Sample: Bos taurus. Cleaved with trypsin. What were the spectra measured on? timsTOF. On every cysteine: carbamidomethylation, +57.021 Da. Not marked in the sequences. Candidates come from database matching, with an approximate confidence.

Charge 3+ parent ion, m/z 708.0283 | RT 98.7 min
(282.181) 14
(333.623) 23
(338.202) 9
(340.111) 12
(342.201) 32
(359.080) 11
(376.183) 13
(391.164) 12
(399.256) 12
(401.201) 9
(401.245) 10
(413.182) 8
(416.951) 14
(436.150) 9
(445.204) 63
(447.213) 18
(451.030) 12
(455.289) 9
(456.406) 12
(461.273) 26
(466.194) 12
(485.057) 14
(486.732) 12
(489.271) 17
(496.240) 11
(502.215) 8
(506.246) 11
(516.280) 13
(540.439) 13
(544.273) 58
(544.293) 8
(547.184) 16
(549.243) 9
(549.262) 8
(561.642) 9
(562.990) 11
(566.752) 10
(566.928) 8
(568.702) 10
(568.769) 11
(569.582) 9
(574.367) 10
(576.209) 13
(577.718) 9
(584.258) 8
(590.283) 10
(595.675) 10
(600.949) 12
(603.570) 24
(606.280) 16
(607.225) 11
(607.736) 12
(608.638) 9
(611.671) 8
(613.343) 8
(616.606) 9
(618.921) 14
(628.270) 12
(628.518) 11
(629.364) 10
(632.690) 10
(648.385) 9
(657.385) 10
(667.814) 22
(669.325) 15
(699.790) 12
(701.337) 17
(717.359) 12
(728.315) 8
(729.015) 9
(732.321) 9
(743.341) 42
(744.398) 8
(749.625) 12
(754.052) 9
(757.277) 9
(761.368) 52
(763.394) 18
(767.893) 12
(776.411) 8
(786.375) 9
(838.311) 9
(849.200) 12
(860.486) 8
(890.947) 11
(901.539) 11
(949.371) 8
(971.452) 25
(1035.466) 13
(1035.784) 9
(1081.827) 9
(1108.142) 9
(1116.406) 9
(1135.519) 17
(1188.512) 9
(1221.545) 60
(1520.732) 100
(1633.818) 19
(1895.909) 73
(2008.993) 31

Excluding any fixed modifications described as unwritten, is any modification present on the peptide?
No reportable modification.

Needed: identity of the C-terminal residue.
That is lysine (K).

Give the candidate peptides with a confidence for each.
{"LLDFISVLSYDLHGSWEK": "high, 99%"}

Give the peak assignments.
b3: 342.201
int. LDF: 376.183
y3-17: 445.204
a4: 461.273
b4: 489.271
y4: 549.262
y5: 606.280
y11^2+: 667.814
y12^2+: 717.359
y6: 743.341
y15^2+: 890.947
b8: 901.539
y8: 971.452
y10: 1221.545
y13: 1520.732
y14: 1633.818
y16: 1895.909
y17: 2008.993

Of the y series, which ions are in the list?
y4, y5, y6, y8, y10, y11, y12, y13, y14, y15, y16 and y17.

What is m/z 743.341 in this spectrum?
You are looking at y6 at m/z 743.341, which corresponds to the last 6 residues (HGSWEK), charge 1+.